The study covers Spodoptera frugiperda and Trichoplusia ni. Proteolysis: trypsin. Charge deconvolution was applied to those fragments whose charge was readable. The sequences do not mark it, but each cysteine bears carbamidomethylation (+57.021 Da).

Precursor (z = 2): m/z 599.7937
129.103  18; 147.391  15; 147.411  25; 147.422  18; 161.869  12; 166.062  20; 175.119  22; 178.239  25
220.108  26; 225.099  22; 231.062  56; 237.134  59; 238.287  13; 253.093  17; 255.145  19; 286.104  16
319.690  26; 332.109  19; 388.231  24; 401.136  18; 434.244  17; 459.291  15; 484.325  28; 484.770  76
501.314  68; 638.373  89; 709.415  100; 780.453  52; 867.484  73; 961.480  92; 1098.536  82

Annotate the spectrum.
m/z 175.119: y1
m/z 231.062: b2
m/z 319.690: y5 2+
m/z 332.109: b3
m/z 388.231: y3
m/z 401.136: b4-H2O
m/z 434.244: y8 2+
m/z 484.770: y9 2+
m/z 501.314: y4
m/z 638.373: y5
m/z 709.415: y6
m/z 780.453: y7
m/z 867.484: y8

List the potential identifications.
1) DDTSAAHINVR | high

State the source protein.
Ectonucleoside triphosphate diphosphohydrolase 5 isoform X1 (LOC113503203, A0A7E5WJK3, Trichoplusia ni), residues 14 to 24 (shared; other genes: 1).